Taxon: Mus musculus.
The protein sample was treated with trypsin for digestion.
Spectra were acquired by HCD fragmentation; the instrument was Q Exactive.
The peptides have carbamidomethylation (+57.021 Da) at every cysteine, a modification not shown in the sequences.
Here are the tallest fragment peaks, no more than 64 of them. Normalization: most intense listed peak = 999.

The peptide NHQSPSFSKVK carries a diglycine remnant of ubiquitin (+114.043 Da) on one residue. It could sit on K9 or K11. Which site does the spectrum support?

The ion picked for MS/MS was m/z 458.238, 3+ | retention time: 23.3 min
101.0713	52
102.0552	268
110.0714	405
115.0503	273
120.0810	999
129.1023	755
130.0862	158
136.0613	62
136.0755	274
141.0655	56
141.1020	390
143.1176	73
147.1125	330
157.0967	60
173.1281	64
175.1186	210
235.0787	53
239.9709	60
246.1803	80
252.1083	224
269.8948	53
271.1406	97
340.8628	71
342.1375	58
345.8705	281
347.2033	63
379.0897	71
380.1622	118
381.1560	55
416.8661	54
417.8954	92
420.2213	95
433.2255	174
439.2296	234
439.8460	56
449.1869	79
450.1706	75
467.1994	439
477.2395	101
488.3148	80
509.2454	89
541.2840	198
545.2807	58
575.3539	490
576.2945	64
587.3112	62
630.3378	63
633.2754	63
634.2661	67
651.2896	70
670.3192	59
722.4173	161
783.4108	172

Modification site K9, peptide NHQSPSFSK(gg)VK. The signal assigned to y1 at 147.1125 and y2 at 246.1803 is compatible with K9 and not with K11.

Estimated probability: 0.99
Ion assignments:
120.0810 → F immonium
129.1023 → y1-H2O
575.3539 → y4
467.1994 → b4
110.0714 → H immonium
147.1125 → y1
252.1083 → b2
722.4173 → y5
130.0862 → y1-NH3
380.1622 → b3
420.2213 → y10+++
488.3148 → y3
246.1803 → y2
449.1869 → b4-H2O
450.1706 → b4-NH3
651.2896 → b6
634.2661 → b6-NH3
633.2754 → b6-H2O
235.0787 → b2-NH3
101.0713 → Q immonium